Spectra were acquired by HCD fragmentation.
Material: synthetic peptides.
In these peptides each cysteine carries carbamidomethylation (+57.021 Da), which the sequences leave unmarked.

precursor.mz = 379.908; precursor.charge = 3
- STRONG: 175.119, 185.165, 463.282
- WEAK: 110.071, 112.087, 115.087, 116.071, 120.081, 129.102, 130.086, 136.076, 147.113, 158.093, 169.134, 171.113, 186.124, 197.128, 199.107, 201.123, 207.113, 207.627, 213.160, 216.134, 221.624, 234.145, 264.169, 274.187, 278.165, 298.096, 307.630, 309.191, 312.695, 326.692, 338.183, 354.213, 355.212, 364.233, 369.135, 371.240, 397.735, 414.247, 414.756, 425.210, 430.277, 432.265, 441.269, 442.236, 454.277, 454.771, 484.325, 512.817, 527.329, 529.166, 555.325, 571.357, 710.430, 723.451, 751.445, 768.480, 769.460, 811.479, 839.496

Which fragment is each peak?
175.119 [y1 +R], 274.187 [y2 +V], 371.240 [y3 +P], 186.124 [y3^2+], 484.325 [y4 +I], 571.357 [y5 +S], 364.233 [y6^2+ +R], 414.756 [y7^2+ +T], 463.282 [y8^2+ +P], 309.191 [y8^3+], 512.817 [y9^2+ +V], 213.160 [b2 +LV], 158.093 [y1-17], 354.213 [y3-17], 710.430 [y6-17], 811.479 [y7-17], 454.277 [y8-18^2+], 454.771 [y8-17^2+], 185.165 [a2], 169.134 [internal-VP-28], 171.113 [internal-PT-28], 197.128 [internal-VP], 199.107 [internal-PT], 201.123 [internal-SI], 355.212 [internal-PTR], 555.325 [internal-PTRSI], 112.087 [imm. R-17]

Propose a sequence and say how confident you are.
{"LVPTRSIPVR": "near certain"}